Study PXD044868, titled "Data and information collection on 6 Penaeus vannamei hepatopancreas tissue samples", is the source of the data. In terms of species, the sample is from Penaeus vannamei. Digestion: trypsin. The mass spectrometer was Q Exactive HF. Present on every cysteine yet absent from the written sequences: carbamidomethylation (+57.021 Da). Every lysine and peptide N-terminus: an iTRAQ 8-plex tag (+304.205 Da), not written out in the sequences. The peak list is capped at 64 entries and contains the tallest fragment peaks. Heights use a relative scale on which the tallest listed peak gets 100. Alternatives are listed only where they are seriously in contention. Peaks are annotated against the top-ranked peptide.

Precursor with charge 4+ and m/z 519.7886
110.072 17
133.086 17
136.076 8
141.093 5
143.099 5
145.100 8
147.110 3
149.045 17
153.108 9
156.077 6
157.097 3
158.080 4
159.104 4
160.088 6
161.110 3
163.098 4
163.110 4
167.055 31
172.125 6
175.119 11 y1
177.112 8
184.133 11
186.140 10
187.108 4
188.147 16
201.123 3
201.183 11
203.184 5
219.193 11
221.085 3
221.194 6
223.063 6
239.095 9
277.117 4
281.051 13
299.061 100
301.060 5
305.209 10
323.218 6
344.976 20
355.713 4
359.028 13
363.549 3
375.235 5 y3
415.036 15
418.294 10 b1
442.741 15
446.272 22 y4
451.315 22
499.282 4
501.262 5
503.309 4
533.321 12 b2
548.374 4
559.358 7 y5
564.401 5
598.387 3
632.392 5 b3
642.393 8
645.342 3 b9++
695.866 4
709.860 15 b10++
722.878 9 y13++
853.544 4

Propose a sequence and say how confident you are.
IDVSNNRGEEVLATVR
Posterior probability: 99%

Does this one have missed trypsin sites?
Count: 1. Location: after R7.

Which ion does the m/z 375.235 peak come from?
The signal at m/z 375.235 is annotated y3: the last 3 residues (TVR), charge 1+.

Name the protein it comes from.
Hemocyanin (C7M84_016210, A0A3R7Q123), residues 486 to 501; it is shared, with other genes numbering 2.